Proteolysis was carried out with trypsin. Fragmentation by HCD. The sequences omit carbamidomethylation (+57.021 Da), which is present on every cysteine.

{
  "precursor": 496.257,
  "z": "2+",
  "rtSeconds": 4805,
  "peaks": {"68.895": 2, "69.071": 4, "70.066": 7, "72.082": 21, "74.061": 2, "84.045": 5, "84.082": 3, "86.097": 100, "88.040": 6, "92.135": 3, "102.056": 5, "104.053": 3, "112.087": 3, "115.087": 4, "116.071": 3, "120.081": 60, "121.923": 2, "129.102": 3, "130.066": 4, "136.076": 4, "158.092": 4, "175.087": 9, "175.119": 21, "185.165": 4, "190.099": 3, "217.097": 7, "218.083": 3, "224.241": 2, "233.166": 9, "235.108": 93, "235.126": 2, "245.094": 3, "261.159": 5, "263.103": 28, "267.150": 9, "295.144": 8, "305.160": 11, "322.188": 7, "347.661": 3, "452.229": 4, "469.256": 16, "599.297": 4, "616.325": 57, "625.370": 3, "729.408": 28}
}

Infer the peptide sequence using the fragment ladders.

The neutral mass is 990.499 Da for the 2+ precursor at m/z 496.257.

y series, reading in from the C-terminus, initial value water plus a proton (19.018):
y1 175.119: +156.101 = R
y2 322.188: +147.069 = F
y3 469.256: +147.068 = F
y4 616.325: +147.069 = F
y5 729.408: +113.083 = L/I
What remains between the final y ion and the whole peptide (MH+)? 262.10 = a gap that may be D + F, or M + M (this step gives no order)

These steps get as far as {262.10}LFFFR, leaving the gaps open. L is written for L/I.

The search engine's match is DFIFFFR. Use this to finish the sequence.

262.10 = DF (calculated 262.095)
Total: 990.496 Da calculated, 990.499 Da from the precursor.

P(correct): 99%
Labelled peaks: Imm-L/I = 86.10, a1 = 88.04, Imm-R-NH3 = 112.09, Imm-F = 120.08, y1-NH3 = 158.09, y1 = 175.12, internal FI-CO = 233.17, a2 = 235.11, b2-H2O = 245.09, internal FI = 261.16, b2 = 263.10, internal FF-CO = 267.15, internal FF = 295.14, y2-NH3 = 305.16, y2 = 322.19, y3-NH3 = 452.23, y3 = 469.26, y4-NH3 = 599.30, y4 = 616.33, y5 = 729.41